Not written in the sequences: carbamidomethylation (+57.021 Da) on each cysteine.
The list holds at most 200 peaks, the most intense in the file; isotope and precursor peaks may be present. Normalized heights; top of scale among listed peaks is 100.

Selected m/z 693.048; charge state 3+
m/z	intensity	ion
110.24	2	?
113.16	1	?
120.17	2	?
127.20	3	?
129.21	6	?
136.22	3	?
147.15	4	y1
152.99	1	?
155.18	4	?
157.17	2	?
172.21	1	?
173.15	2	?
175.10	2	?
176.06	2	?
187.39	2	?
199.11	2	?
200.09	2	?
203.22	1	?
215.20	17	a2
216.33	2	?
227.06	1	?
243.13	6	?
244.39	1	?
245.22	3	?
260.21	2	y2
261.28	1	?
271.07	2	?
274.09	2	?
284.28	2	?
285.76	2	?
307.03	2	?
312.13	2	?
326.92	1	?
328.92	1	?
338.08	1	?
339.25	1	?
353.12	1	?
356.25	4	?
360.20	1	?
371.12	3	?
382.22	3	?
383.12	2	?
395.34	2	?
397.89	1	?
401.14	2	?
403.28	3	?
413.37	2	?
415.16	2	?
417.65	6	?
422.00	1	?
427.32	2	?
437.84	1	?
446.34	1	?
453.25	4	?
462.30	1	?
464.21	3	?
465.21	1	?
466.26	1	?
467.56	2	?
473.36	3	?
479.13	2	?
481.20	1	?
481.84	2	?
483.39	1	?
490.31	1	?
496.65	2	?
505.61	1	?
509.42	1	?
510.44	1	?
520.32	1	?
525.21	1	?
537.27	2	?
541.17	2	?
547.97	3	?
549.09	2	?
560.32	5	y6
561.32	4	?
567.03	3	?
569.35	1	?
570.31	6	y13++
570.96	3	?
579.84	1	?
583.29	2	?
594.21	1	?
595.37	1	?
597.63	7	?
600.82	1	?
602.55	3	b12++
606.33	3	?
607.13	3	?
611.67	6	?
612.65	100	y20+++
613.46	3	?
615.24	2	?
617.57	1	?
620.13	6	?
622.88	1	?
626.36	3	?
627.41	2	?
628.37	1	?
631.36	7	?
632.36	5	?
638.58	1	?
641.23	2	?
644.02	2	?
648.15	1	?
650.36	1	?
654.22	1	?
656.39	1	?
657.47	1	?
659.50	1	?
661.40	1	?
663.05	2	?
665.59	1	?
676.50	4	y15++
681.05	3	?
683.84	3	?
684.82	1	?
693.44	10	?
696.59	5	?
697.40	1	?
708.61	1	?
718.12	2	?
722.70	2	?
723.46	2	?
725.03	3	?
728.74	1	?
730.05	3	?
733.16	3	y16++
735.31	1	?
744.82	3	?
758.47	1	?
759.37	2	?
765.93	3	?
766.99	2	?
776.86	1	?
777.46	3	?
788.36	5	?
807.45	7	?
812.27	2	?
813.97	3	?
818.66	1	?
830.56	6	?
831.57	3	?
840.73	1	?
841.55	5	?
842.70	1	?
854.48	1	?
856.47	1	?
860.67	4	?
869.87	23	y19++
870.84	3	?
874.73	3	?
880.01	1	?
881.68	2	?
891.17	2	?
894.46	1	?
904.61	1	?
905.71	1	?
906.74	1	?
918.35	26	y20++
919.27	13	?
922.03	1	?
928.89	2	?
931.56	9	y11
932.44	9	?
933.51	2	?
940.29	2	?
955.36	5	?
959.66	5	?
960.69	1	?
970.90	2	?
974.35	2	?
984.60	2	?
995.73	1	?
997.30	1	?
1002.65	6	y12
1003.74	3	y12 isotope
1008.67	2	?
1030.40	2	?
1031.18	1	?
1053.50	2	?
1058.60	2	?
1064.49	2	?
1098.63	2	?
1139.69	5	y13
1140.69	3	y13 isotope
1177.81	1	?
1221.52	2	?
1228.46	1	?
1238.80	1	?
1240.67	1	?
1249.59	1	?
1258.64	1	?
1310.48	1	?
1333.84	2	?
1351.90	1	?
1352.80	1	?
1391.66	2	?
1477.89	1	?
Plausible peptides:
  LEPGESILVHAGGSGIGTAAIK (prob. 99%)
Theoretical neutral mass: 2076.1215 Da
Intensity explained: 34%
Bond coverage: 11 of 21
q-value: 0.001

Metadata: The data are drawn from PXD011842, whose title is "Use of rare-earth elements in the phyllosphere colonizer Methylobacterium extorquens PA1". The material is from Methylorubrum extorquens PA1. Sample conditions: strain: PA1; material: bacterial cells. Digested with trypsin. MS2 spectra: HCD, acquired on Orbitrap Fusion. Fragment m/z values are accurate only to about 0.5.